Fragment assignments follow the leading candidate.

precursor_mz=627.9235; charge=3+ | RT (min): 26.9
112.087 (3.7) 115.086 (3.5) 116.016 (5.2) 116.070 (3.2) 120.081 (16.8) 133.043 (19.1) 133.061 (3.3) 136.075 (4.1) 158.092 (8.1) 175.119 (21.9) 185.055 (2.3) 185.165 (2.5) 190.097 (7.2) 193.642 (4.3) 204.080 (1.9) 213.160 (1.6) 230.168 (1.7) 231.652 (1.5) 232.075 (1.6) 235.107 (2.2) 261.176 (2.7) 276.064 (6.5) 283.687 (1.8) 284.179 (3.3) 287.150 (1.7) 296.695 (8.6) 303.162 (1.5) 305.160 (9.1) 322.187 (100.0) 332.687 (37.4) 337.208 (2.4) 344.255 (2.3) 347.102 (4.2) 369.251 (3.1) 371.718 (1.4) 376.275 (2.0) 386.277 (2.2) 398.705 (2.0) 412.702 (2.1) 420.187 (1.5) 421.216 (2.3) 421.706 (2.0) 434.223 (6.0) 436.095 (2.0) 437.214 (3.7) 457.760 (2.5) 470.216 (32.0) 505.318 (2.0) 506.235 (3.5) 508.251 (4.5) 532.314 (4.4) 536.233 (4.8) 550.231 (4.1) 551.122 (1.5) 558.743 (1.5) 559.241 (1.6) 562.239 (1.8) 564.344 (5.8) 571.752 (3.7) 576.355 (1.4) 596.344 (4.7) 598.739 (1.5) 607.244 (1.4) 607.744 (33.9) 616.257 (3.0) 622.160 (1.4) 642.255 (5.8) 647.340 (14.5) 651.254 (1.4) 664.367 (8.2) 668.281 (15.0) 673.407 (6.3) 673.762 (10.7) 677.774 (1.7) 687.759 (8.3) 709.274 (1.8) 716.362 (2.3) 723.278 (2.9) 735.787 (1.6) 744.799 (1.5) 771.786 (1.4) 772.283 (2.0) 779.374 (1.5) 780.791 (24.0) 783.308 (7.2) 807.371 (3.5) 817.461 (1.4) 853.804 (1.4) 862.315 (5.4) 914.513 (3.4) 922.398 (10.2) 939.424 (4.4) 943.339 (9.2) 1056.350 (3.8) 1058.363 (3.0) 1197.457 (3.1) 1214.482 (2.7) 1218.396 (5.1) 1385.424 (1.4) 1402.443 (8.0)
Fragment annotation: 112.087 Imm-R-NH3 | 120.081 Imm-F | 133.043 Imm-C(cam) | 136.075 Imm-Y | 158.092 y1-NH3 | 175.119 y1 | 193.642 b1 2+ | 204.080 C(+57.02)A-CO internal | 232.075 C(+57.02)A internal | 276.064 DC(+57.02) internal | 305.160 y2-NH3 | 322.187 y2 | 332.687 b3 2+ | 347.102 DC(+57.02)A internal | 386.277 b1 | 412.702 b4 2+ | 420.187 y3-NH3 | 436.095 C(+57.02)DC(+57.02) internal | 437.214 y3 | 470.216 b5 2+ | 508.251 y4 | 532.314 b2-NH3 | 550.231 b6 2+ | 551.122 DC(+57.02)DC(+57.02) internal | 598.739 b7-H2O 2+ | 607.744 b7 2+ | 647.340 b3-NH3 | 651.254 y5-NH3 | 664.367 b3 | 668.281 y5 | 687.759 b8 2+ | 723.278 b9 2+ | 771.786 b10-H2O 2+ | 772.283 b10-NH3 2+ | 780.791 b10 2+ | 783.308 y6 | 807.371 b4-NH3 | 922.398 b5-NH3 | 939.424 b5 | 943.339 y7 | 1058.363 y8 | 1197.457 b7-NH3 | 1214.482 b7 | 1218.396 y9
Matches:
- (+229.16)-RYDC(+57.02)DC(+57.02)DC(+57.02)ADFR - 0.99
Modifications: a TMT 6/10/11-plex tag on the N-terminus, carbamidomethylation on C4, carbamidomethylation on C6 and carbamidomethylation on C8
Molecular formula: C72[13C]4H113N22[15N]O27S3
Calculated mass: 1880.7443 Da
Precursor mass error: +2.3 ppm
Explained intensity: 72%
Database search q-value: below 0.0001
Protein: Gamma-crystallin S (Crygs, O35486)
Protein positions: 20-31
Taxon: Mus musculus
Neutral mass: 1880.749 Da
Order not fixed by the main ion series: Y2-D3

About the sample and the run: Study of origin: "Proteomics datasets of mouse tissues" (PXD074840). Origin (species): Mus musculus. Experimental condition: strain: C57BL/6N; sex: male and female mixed in TMT set. The protease here was trypsin. The fragmentation method was HCD, and the measurements were made on Orbitrap Exploris 240.